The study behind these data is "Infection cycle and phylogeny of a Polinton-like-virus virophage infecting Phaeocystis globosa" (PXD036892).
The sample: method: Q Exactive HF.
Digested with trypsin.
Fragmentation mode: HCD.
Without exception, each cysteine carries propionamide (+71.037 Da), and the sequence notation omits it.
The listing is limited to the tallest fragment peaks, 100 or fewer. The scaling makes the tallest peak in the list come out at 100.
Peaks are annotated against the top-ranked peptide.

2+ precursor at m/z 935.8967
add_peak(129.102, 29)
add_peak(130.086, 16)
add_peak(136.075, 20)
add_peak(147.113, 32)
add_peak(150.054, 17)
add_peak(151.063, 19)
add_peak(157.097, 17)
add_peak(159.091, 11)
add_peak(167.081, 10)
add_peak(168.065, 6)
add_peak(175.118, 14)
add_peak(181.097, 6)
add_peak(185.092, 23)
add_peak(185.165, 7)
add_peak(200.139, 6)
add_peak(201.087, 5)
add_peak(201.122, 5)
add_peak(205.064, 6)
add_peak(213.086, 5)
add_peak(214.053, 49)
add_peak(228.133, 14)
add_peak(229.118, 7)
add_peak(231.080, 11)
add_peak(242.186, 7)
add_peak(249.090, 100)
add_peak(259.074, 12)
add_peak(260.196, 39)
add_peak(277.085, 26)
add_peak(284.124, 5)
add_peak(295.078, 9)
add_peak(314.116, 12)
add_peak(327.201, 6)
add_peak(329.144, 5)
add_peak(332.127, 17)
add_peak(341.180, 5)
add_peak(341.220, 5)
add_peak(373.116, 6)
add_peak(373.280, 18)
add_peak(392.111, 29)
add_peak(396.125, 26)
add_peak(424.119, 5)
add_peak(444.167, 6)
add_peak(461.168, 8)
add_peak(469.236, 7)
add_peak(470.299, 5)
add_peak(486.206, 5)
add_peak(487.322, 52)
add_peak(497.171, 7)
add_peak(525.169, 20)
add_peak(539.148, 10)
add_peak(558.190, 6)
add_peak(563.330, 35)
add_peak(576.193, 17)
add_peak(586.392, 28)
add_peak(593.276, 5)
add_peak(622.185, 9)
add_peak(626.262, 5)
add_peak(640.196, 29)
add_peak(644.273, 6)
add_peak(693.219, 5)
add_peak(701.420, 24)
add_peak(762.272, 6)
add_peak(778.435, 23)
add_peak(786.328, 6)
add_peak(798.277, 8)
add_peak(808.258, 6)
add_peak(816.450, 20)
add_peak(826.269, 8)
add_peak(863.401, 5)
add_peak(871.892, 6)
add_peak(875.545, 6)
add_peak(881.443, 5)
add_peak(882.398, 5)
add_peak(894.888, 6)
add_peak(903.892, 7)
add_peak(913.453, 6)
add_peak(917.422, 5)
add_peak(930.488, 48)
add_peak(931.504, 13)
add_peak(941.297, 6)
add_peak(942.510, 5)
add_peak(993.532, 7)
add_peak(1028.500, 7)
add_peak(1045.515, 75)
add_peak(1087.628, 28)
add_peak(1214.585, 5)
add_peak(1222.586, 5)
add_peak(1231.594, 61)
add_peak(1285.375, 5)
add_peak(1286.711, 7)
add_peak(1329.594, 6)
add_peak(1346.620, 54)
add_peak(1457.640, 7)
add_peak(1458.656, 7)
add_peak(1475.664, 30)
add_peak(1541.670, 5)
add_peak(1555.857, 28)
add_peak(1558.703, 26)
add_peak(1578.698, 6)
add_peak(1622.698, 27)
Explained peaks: y1 (147.113), y2 (260.196), y3 (373.280), y4 (487.322), y5 (586.392), y6 (701.420), y7 (816.450), y8 (930.488), y9 (1045.515), y10 (1231.594), y11 (1346.620), y12 (1475.664), y13 (1622.698), b2 (249.090), b3 (396.125), b4 (525.169), b5 (640.196), b6 (826.269), b7 (941.297), y1-18 (129.102), y1-17 (130.086), y2-18 (242.186), y4-17 (470.299), y8-17 (913.453), y11-17 (1329.594), y12-18 (1457.640), y13-64 (1558.703), b2-64 (185.092), b2-18 (231.080), b3-64 (332.127), b4-64 (461.168), b5-64 (576.193), b5-18 (622.185), b6-64 (762.272), b6-18 (808.258), a4 (497.171), a6 (798.277), p-64^2+ (903.892), int NL-28 (200.139), int NL (228.133), int M[Oxidation]E-18 (259.074), int M[Oxidation]E (277.085), int M[Oxidation]M[Oxidation] (295.078), int VNL (327.201), int DVN (329.144), int NLL (341.220), int M[Oxidation]ED (392.111), int M[Oxidation]M[Oxidation]E (424.119), int M[Oxidation]M[Oxidation]ED (539.148), immonium W (159.091)
Top candidate: TM[Oxidation]M[Oxidation]EDWDNDDVNLLK
Probability correct: 99%
Modified residues: oxidation on M2 and oxidation on M3 | Monoisotopic mass: 1869.7761 Da | Error: +1.5 ppm | Explained intensity: 68% | Bond coverage: 13 of 14 | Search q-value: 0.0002 | From protein: Acetohydroxy-acid reductoisomerase (PANT1444_LOCUS11805, A0A7S0ERF5) | Protein positions: 317-331 | Precursor neutral mass: 1869.779 Da